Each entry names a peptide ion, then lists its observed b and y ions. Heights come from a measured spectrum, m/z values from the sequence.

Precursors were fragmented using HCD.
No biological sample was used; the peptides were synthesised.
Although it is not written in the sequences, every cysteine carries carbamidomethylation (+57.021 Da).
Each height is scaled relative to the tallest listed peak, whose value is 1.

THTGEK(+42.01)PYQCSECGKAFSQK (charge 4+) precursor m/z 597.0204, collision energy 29
(147.113, 0.18) <y1>,(239.114, 0.29) <b2>,(275.171, 0.03) <y2>,(340.162, 0.15) <b3>,
(348.669, 0.41) <b6 2+>,(362.203, 0.14) <y3>,(397.196, 0.17) <b7 2+>,(463.232, 0.05) <y8 2+>,
(478.727, 0.03) <b8 2+>,(509.272, 0.03) <y4>,(526.226, 0.24) <b5>,(563.917, 0.64) <y14 3+>,
(571.269, 0.26) <y10 2+>,(580.309, 0.15) <y5>,(651.284, 0.75) <y11 2+>,(696.331, 1.00) <b6>,
(715.314, 0.50) <y12 2+>,(716.323, 0.12) <y18 3+>,(765.425, 0.11) <y7>,(796.845, 0.38) <y13 2+>,
(845.372, 0.87) <y14 2+>,(925.456, 0.12) <y8>,(956.447, 0.08) <b8>,(1054.499, 0.04) <y9>,
(1141.531, 0.10) <y10>,(1301.561, 0.03) <y11>

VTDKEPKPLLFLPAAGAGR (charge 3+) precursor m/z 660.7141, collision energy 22
(201.123, 0.08) <b2>,(300.167, 0.34) <y7 2+>,(356.709, 0.06) <y8 2+>,(360.199, 0.04) <y4>,
(431.236, 0.04) <y5>,(444.245, 0.04) <b4>,(502.273, 0.04) <y6>,(561.332, 0.06) <b10 2+>,
(573.288, 0.08) <b5>,(591.853, 0.04) <y12 2+>,(599.326, 1.00) <y7>,(634.866, 0.10) <b11 2+>,
(691.408, 0.62) <b12 2+>,(704.427, 0.06) <y14 2+>,(712.410, 0.08) <y8>,(798.436, 0.02) <b7>,
(859.478, 0.08) <y9>,(890.509, 0.04) <y17 2+>,(972.562, 0.02) <y10>,(1182.699, 0.04) <y12>,
(1381.809, 0.08) <b12>

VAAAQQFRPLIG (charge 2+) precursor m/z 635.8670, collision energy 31
(171.113, 1.00) <b2>,(189.123, 0.17) <y2>,(242.150, 0.83) <b3>,(313.187, 0.26) <b4>,
(399.260, 0.28) <y4>,(436.741, 0.08) <b8 2+>,(441.246, 0.12) <b5>,(479.777, 0.06) <y8 2+>,
(485.267, 0.11) <b9 2+>,(515.296, 0.05) <y9 2+>,(541.809, 0.16) <b10 2+>,(555.361, 0.46) <y5>,
(569.304, 0.10) <b6>,(586.333, 0.03) <y11 2+>,(702.430, 0.74) <y6>,(830.488, 0.91) <y7>,
(872.474, 0.44) <b8>,(958.547, 0.87) <y8>,(1029.584, 0.60) <y9>,(1082.611, 0.14) <b10>,
(1100.621, 0.56) <y10>,(1171.658, 0.16) <y11>

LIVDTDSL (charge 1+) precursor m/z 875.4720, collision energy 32
(132.102, 0.02) <y1>,(219.134, 0.16) <y2>,(227.175, 1.00) <b2>,(326.244, 0.13) <b3>,
(334.161, 0.07) <y3>,(435.209, 0.06) <y4>,(441.271, 0.14) <b4>,(542.318, 0.06) <b5>,
(550.235, 0.05) <y5>,(649.304, 0.07) <y6>,(657.345, 0.05) <b6>,(744.377, 0.03) <b7>,
(762.388, 0.01) <y7>

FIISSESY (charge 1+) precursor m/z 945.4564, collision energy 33
(182.081, 0.12) <y1>,(261.160, 1.00) <b2>,(269.113, 0.26) <y2>,(374.244, 0.19) <b3>,
(398.156, 0.03) <y3>,(461.276, 0.12) <b4>,(485.188, 0.03) <y4>,(572.220, 0.04) <y5>,
(685.304, 0.03) <y6>,(764.383, 0.02) <b7>

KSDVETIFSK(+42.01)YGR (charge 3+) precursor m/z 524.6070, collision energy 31
(175.119, 0.04) <y1>,(232.140, 0.10) <y2>,(283.158, 0.05) <y4 2+>,(326.674, 0.08) <y5 2+>,
(330.664, 0.02) <b6 2+>,(331.161, 0.02) <b3>,(387.206, 0.05) <b7 2+>,(395.204, 0.37) <y3>,
(400.208, 0.18) <y6 2+>,(430.230, 0.06) <b4>,(559.272, 0.14) <b5>,(565.309, 0.31) <y4>,
(652.341, 1.00) <y5>,(660.320, 0.51) <b6>,(773.404, 0.41) <b7>,(799.410, 1.00) <y6>,
(912.494, 0.04) <y7>,(920.472, 0.07) <b8>,(1007.504, 0.02) <b9>,(1013.541, 0.02) <y8>

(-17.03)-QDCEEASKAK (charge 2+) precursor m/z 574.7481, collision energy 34
(147.113, 0.42) <y1>,(218.150, 0.53) <y2>,(227.066, 0.17) <b2>,(346.245, 0.23) <y3>,
(381.703, 0.06) <y7 2+>,(387.097, 0.83) <b3>,(433.277, 0.57) <y4>,(461.719, 0.70) <y8 2+>,
(504.314, 1.00) <y5>,(516.139, 0.42) <b4>,(519.232, 0.07) <y9 2+>,(633.357, 0.75) <y6>,
(645.182, 0.29) <b5>,(716.219, 0.06) <b6>,(762.399, 0.78) <y7>,(922.430, 0.06) <y8>,
(1002.383, 0.12) <b9>

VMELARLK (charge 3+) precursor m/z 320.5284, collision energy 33
(147.113, 0.44) <y1>,(231.116, 0.03) <b2>,(244.171, 0.06) <y4 2+>,(260.197, 0.28) <y2>,
(300.713, 0.04) <y5 2+>,(416.298, 0.13) <y3>,(487.335, 0.68) <y4>,(600.419, 1.00) <y5>,
(729.462, 0.72) <y6>

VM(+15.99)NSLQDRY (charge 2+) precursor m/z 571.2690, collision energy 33
(182.081, 0.07) <y1>,(247.111, 0.18) <b2>,(338.182, 0.14) <y2>,(361.154, 0.03) <b3>,
(448.186, 0.03) <b4>,(453.209, 0.12) <y3>,(480.732, 0.02) <b8 2+>,(521.735, 0.05) <y8 2+>,
(581.268, 0.22) <y4>,(694.352, 0.22) <y5>,(781.384, 0.29) <y6>,(895.427, 1.00) <y7>,
(960.457, 0.01) <b8>,(1042.462, 0.09) <y8>

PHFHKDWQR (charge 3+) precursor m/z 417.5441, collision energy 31
(175.119, 0.54) <y1>,(235.119, 0.78) <b2>,(260.127, 0.03) <b4 2+>,(303.178, 0.16) <y2>,
(324.174, 0.09) <b5 2+>,(366.693, 0.20) <y5 2+>,(381.688, 0.08) <b6 2+>,(382.187, 0.15) <b3>,
(435.222, 0.63) <y6 2+>,(489.257, 0.87) <y3>,(508.757, 0.60) <y7 2+>,(519.246, 0.04) <b4>,
(577.286, 0.77) <y8 2+>,(604.284, 1.00) <y4>,(732.379, 0.67) <y5>,(869.438, 0.51) <y6>,
(1016.506, 0.11) <y7>

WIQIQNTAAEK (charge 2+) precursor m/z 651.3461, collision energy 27
(147.113, 0.05) <y1>,(276.155, 0.04) <y2>,(300.171, 0.31) <b2>,(347.193, 0.05) <y3>,
(418.230, 0.05) <y4>,(428.229, 0.26) <b3>,(501.764, 0.12) <y9 2+>,(519.277, 0.04) <y5>,
(541.313, 0.05) <b4>,(558.306, 0.05) <y10 2+>,(633.320, 0.19) <y6>,(761.379, 0.32) <y7>,
(874.463, 0.52) <y8>,(1002.521, 1.00) <y9>,(1115.605, 0.14) <y10>,(1155.579, 0.01) <b10>